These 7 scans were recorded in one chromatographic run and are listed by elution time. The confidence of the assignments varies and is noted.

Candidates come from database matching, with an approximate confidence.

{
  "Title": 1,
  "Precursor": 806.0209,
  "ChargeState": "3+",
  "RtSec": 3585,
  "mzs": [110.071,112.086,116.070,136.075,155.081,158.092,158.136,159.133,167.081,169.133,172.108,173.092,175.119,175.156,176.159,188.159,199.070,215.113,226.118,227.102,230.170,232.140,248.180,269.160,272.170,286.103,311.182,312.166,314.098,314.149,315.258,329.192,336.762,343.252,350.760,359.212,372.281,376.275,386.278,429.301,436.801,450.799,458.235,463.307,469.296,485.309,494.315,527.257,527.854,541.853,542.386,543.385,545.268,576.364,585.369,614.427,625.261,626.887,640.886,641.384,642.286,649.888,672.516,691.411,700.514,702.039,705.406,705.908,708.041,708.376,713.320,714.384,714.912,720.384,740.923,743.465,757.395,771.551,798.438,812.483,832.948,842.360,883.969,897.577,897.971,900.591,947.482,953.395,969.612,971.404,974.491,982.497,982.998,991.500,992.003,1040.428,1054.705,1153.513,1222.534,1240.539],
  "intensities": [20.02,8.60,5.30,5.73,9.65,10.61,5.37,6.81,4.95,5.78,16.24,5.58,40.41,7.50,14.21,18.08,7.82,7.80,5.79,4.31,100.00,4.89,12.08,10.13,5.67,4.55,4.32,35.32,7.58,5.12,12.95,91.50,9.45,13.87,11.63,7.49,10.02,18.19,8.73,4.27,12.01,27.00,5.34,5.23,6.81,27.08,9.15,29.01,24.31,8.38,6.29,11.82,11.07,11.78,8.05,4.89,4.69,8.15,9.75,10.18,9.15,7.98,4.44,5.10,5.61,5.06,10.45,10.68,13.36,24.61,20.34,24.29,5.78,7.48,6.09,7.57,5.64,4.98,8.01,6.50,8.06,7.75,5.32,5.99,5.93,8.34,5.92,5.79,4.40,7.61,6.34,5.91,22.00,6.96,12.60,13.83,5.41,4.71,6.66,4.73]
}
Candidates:
1) [TMT6plex]-LK[TMT6plex]AES[Phospho]IS[Phospho]EEADS[Phospho]EPGR (confidence 0.98)
Theoretical neutral mass: 2415.0415 Da | Backbone bonds with an ion: 8 of 15 | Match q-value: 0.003 | Measured neutral mass: 2415.041 Da | Order not shown by the fragments: S5-S12
Identified fragments:
m/z 112.086: imm(R-NH3)
m/z 158.092: y_1-NH3
m/z 175.119: y_1
m/z 215.113: y_2-NH3
m/z 230.170: whole tag
m/z 232.140: y_2
m/z 311.182: y_3-H2O
m/z 312.166: y_3-NH3
m/z 315.258: a_1
m/z 329.192: y_3
m/z 343.252: b_1
m/z 350.760: b_2++
m/z 386.278: b_3++
m/z 450.799: b_4++
m/z 458.235: y_4
m/z 485.309: b_5-H3PO4++
m/z 527.257: y_5-H3PO4
m/z 541.853: b_6-H3PO4++
m/z 642.286: y_6-H3PO4
m/z 672.516: a_2
m/z 700.514: b_2
m/z 713.320: y_7-H3PO4
m/z 771.551: b_3
m/z 842.360: y_8-H3PO4
m/z 900.591: b_4
m/z 969.612: b_5-H3PO4
m/z 971.404: y_9-H3PO4

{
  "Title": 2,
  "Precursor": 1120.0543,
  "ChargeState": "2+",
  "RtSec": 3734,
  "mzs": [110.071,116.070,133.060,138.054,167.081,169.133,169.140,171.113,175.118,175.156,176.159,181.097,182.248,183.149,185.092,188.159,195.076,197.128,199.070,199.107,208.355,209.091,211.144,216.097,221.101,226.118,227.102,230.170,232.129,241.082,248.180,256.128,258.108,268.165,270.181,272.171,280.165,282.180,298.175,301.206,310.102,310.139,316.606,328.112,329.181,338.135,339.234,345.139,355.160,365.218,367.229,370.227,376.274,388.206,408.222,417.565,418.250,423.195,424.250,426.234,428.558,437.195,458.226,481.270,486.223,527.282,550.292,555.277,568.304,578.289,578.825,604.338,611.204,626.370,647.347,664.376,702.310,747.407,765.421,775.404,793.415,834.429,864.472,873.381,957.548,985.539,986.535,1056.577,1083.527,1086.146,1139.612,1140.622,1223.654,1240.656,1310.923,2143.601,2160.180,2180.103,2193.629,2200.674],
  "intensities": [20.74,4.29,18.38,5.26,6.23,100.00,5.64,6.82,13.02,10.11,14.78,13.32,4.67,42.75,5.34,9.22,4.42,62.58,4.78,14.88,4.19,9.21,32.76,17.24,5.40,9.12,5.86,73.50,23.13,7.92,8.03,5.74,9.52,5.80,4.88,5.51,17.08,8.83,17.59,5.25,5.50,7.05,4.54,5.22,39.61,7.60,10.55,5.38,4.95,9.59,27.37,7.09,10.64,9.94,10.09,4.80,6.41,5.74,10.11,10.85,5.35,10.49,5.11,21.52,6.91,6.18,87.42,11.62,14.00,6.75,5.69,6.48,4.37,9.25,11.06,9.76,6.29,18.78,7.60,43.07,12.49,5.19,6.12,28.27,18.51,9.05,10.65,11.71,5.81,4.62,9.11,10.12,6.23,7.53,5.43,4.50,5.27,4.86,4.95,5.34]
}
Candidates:
1) [TMT6plex]-HGGSPQPLATT[Phospho]PLSQEPVN (confidence 0.40)
2) [TMT6plex]-HGGS[Phospho]PQPLATTPLSQEPVN (confidence 0.40)
3) [TMT6plex]-HGGSPQPLATTPLS[Phospho]QEPVN (confidence 0.10)
4) [TMT6plex]-HGGSPQPLAT[Phospho]TPLSQEPVN (confidence 0.05)
Measured neutral mass: 2238.094 Da
Identified fragments (top candidate):
m/z 110.071: imm(H)
m/z 133.060: y_1
m/z 230.170: whole tag
m/z 232.129: y_2
m/z 280.165: internal PLS-H2O
m/z 282.180: internal PLA
m/z 298.175: internal PLS
m/z 329.181: y_3
m/z 339.234: a_1
m/z 345.139: internal SQE
m/z 355.160: internal QEP
m/z 367.229: b_1
m/z 424.250: b_2
m/z 426.234: internal PLSQ
m/z 458.226: y_4
m/z 481.270: b_3
m/z 550.292: b_4-H2O
m/z 555.277: internal PLSQE
m/z 568.304: b_4
m/z 647.347: b_5-H2O
m/z 765.421: a_6
m/z 775.404: b_6-H2O
m/z 793.415: b_6
m/z 985.539: b_8-H2O
m/z 986.535: b_8-H2O iso1
m/z 1056.577: b_9-H2O

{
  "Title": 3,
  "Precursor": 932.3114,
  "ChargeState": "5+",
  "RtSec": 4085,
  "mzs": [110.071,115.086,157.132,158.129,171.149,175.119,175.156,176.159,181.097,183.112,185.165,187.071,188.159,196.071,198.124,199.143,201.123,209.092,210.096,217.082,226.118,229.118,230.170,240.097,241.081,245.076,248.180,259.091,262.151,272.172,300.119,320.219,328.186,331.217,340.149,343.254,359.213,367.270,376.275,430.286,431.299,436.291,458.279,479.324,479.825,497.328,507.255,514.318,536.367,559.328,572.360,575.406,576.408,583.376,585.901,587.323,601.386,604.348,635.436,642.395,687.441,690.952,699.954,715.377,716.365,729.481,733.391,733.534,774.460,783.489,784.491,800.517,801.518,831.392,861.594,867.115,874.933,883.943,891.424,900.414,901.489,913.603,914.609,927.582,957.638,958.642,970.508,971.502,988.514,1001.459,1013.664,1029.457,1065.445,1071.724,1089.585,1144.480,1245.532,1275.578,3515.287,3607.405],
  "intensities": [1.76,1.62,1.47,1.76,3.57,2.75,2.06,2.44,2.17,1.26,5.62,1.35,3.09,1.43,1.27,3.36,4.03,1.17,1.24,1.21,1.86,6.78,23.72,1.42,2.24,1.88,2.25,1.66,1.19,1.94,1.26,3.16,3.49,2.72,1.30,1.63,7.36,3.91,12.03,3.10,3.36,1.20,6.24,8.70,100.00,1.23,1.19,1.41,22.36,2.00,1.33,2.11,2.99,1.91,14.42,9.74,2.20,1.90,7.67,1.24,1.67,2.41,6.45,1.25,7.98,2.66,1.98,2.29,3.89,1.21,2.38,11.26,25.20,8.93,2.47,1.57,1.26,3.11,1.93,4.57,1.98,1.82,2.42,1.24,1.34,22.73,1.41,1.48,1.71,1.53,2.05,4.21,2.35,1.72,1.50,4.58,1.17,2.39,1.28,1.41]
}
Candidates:
1) [TMT6plex]-LTDPGLSSLSALSTQVANLPNTVQHMLLSDALT[Phospho]PQK[TMT6plex]K[TMT6plex] with an M+1 precursor (confidence 0.25)
2) [TMT6plex]-LTDPGLSSLSALSTQVANLPNTVQHMLLS[Phospho]DALTPQK[TMT6plex]K[TMT6plex] with an M+1 precursor (confidence 0.05)
3) [TMT6plex]-LTDPGLS[Phospho]SLSALSTQVANLPNTVQHMLLSDALTPQK[TMT6plex]K[TMT6plex] with an M+1 precursor (confidence 0.05)
Measured neutral mass: 4656.521 Da (M+1 peak)
Identified fragments (top candidate):
m/z 110.071: imm(H)
m/z 230.170: whole tag
m/z 320.219: y_4+++
m/z 343.254: b_1
m/z 367.270: y_2++
m/z 376.275: y_1
m/z 431.299: y_3++
m/z 479.825: y_4++
m/z 559.328: b_3
m/z 583.376: internal PQK[TMT6plex]
m/z 733.534: y_2
m/z 861.594: y_3
m/z 958.642: y_4

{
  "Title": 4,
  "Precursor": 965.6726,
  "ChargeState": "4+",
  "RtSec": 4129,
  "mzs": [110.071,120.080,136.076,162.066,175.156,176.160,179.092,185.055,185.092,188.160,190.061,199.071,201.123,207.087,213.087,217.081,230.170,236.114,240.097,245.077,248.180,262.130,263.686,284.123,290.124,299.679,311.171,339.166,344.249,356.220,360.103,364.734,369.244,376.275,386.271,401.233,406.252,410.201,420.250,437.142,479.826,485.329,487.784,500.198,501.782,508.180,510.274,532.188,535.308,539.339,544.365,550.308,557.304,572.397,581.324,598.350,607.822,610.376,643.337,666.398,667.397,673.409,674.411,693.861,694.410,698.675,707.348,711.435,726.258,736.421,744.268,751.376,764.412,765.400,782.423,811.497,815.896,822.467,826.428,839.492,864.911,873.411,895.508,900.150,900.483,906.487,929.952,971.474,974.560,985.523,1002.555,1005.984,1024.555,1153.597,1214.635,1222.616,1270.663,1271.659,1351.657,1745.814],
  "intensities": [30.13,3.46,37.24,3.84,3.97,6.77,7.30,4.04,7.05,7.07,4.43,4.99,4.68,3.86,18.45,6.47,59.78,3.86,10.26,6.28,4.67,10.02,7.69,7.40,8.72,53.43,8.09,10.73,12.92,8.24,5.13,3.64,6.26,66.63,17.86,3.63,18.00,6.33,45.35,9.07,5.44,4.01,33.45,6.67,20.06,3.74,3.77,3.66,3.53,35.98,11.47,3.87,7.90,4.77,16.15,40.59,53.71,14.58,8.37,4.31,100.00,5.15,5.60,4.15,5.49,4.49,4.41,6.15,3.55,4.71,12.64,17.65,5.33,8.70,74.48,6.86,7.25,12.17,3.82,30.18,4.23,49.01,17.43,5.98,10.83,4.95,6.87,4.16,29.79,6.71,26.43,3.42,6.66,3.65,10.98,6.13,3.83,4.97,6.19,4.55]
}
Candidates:
1) [TMT6plex]-RPDIQYPDATDEDIT[Phospho]S[Phospho]HM[Oxidation]ESEELN[Deamidated]GAYK[TMT6plex] (confidence 0.90)
Theoretical neutral mass: 3858.6626 Da | Backbone bonds with an ion: 21 of 27 | Measured neutral mass: 3858.661 Da | Order not shown by the fragments: P2-D3, T15-S20
Identified fragments:
m/z 110.071: imm(H)
m/z 136.076: imm(Y)
m/z 185.092: internal PD-CO
m/z 199.071: internal TD-H2O
m/z 213.087: internal PD
m/z 217.081: internal TD
m/z 230.170: whole tag
m/z 245.077: internal DE
m/z 284.123: internal PDA
m/z 299.679: b_3++
m/z 356.220: b_4++
m/z 360.103: internal DED
m/z 376.275: y_1
m/z 386.271: b_1
m/z 420.250: b_5++
m/z 500.198: internal PDATD
m/z 501.782: b_6++
m/z 539.339: y_2
m/z 550.308: b_7++
m/z 581.324: b_3-NH3
m/z 598.350: b_3
m/z 607.822: b_8++
m/z 610.376: y_3
m/z 643.337: b_9++
m/z 667.397: y_4
m/z 693.861: b_10++
m/z 694.410: b_4-NH3
m/z 711.435: b_4
m/z 751.376: b_11++
m/z 765.400: y_5-NH3
m/z 782.423: y_5
m/z 811.497: a_5
m/z 815.896: b_12++
m/z 822.467: b_5-NH3
m/z 839.492: b_5
m/z 873.411: b_13++
m/z 895.508: y_6
m/z 929.952: b_14++
m/z 971.474: b_15-H3PO4++
m/z 974.560: a_6
m/z 985.523: b_6-NH3
m/z 1002.555: b_6
m/z 1024.555: y_7
m/z 1153.597: y_8
m/z 1214.635: b_8
m/z 1222.616: y_9-H2O
m/z 1351.657: y_10-H2O
m/z 1745.814: b_13

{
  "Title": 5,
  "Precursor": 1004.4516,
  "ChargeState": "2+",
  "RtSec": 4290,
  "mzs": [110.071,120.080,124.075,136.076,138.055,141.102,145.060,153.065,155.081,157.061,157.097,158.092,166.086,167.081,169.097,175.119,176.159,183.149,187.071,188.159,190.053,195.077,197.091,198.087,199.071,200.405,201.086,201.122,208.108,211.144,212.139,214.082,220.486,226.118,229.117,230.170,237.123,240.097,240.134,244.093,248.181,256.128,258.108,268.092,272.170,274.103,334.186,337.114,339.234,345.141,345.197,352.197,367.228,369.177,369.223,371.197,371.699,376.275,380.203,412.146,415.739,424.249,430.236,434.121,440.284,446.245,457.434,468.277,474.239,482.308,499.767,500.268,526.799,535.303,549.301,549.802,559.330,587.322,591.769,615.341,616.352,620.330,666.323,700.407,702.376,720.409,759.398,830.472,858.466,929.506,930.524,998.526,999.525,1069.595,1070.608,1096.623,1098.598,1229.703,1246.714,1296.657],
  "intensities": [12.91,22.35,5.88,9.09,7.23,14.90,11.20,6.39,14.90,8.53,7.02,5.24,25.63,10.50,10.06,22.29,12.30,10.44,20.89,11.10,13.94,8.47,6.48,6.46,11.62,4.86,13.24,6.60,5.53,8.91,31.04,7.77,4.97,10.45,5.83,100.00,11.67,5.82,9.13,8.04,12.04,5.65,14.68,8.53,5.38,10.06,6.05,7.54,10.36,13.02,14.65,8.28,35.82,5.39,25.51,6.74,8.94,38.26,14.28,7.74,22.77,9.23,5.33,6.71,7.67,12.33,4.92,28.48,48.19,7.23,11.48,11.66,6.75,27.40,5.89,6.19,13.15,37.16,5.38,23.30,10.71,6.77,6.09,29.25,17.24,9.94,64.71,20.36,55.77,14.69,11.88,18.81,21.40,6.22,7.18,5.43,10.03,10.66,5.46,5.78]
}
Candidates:
1) [TMT6plex]-HTFSGVAS[Phospho]VESSSGEAF (confidence 0.95)
Theoretical neutral mass: 2006.8826 Da | Backbone bonds with an ion: 9 of 16 | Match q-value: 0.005 | Measured neutral mass: 2006.889 Da | Peptide ends: one end was not made by the enzyme | Order not shown by the fragments: S8-E15
Identified fragments:
m/z 110.071: imm(H)
m/z 120.080: imm(F)
m/z 166.086: y_1
m/z 230.170: whole tag
m/z 237.123: y_2
m/z 240.097: internal GEA-H2O
m/z 258.108: internal GEA
m/z 274.103: internal SGE
m/z 339.234: a_1
m/z 345.141: internal SGEA
m/z 367.228: b_1
m/z 440.284: a_2
m/z 468.277: b_2
m/z 499.767: b_8-H3PO4++
m/z 500.268: b_8-H3PO4++ iso1
m/z 549.301: b_9-H3PO4++
m/z 549.802: b_9-H3PO4++ iso1
m/z 615.341: b_3
m/z 702.376: b_4
m/z 759.398: b_5
m/z 830.472: a_6
m/z 858.466: b_6
m/z 929.506: b_7
m/z 998.526: b_8-H3PO4
m/z 999.525: b_8-H3PO4 iso1

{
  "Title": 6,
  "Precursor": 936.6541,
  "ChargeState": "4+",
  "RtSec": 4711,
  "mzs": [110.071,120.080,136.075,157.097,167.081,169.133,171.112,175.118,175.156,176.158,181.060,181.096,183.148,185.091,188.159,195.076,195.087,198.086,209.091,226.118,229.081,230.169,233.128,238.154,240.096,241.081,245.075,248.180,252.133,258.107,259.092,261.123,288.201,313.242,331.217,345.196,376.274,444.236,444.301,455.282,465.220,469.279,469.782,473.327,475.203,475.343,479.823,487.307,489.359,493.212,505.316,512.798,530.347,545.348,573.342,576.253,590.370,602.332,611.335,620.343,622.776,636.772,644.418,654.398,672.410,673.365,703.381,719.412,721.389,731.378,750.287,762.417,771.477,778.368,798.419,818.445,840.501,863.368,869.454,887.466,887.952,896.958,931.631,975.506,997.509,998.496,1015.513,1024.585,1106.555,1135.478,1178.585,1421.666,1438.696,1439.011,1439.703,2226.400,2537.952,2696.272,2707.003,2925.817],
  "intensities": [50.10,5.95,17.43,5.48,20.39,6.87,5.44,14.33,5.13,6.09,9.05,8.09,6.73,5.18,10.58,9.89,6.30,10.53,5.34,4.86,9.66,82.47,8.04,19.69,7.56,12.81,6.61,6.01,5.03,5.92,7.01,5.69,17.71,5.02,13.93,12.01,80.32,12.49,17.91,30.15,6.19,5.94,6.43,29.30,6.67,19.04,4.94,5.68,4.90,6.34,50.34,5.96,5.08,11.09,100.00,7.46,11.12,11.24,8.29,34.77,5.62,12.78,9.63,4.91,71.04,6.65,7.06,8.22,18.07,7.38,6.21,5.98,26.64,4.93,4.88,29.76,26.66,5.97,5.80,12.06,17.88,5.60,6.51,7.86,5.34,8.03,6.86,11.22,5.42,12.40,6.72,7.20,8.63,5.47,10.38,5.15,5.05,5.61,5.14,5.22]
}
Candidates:
1) [TMT6plex]-TLEVVS[Phospho]PSQS[Phospho]VT[Phospho]GSAGHTPYYQS[Phospho]PTDEK[TMT6plex] (confidence 0.95)
Theoretical neutral mass: 3742.5901 Da | Backbone bonds with an ion: 10 of 27 | Measured neutral mass: 3742.587 Da | Order not shown by the fragments: S6-S23
Identified fragments:
m/z 110.071: imm(H)
m/z 136.075: imm(Y)
m/z 157.097: internal PS-CO
m/z 167.081: internal PS-H2O
m/z 185.091: internal PS
m/z 195.087: internal GH
m/z 230.169: whole tag
m/z 233.128: internal PY-CO
m/z 245.075: internal DE
m/z 261.123: internal PY
m/z 331.217: b_1
m/z 376.274: y_1
m/z 444.236: y_6-H3PO4++
m/z 444.301: b_2
m/z 487.307: y_2-H2O
m/z 505.316: y_2
m/z 545.348: a_3
m/z 573.342: b_3
m/z 602.332: y_3-H2O
m/z 620.343: y_3
m/z 644.418: a_4
m/z 654.398: b_4-H2O
m/z 672.410: b_4
m/z 703.381: y_4-H2O
m/z 721.389: y_4
m/z 771.477: b_5
m/z 818.445: y_5
m/z 840.501: b_6-H3PO4
m/z 887.466: y_6-H3PO4
m/z 1015.513: y_7-H3PO4
m/z 1024.585: b_8-H3PO4
m/z 1178.585: y_8-H3PO4
m/z 1438.696: y_10-H3PO4
m/z 1439.703: y_10-H3PO4 iso1

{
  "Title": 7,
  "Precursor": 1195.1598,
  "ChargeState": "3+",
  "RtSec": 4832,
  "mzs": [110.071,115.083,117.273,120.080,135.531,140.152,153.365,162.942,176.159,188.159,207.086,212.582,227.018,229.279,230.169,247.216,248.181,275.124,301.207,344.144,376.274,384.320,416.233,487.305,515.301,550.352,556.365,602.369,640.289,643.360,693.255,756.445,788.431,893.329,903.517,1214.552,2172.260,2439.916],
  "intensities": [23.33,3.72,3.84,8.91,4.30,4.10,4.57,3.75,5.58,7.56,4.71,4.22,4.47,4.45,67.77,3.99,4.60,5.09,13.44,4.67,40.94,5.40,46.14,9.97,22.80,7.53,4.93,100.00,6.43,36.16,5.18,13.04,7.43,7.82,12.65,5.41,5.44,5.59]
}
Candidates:
1) [TMT6plex]-ADVQLFM[Oxidation]DDDS[Phospho]YS[Phospho]HHS[Phospho]GLEYADPEK[TMT6plex] (confidence 0.20)
2) [TMT6plex]-ADVQLFM[Oxidation]DDDS[Phospho]YSHHS[Phospho]GLEY[Phospho]ADPEK[TMT6plex] (confidence 0.15)
3) [TMT6plex]-ADVQLFM[Oxidation]DDDSYS[Phospho]HHS[Phospho]GLEY[Phospho]ADPEK[TMT6plex] (confidence 0.10)
4) [TMT6plex]-ADVQLFM[Oxidation]DDDS[Phospho]YS[Phospho]HHSGLEY[Phospho]ADPEK[TMT6plex] (confidence 0.10)
Measured neutral mass: 3582.458 Da
Identified fragments (top candidate):
m/z 110.071: imm(H)
m/z 120.080: imm(F)
m/z 230.169: whole tag
m/z 275.124: internal HH
m/z 301.207: b_1
m/z 376.274: y_1
m/z 416.233: b_2
m/z 487.305: a_3
m/z 515.301: b_3
m/z 602.369: y_3
m/z 643.360: b_4
m/z 756.445: b_5
m/z 788.431: y_5
m/z 903.517: b_6
m/z 2439.916: b_18-CH4SO

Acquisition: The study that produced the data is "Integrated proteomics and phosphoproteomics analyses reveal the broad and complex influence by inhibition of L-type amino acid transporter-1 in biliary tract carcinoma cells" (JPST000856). The biological material was derived from Homo sapiens. The sample: strain: KKU-100; material: biliary tract cancer cells; extract: IMAC phosphopeptide enrichment. Proteins were digested with trypsin. Run on Q Exactive.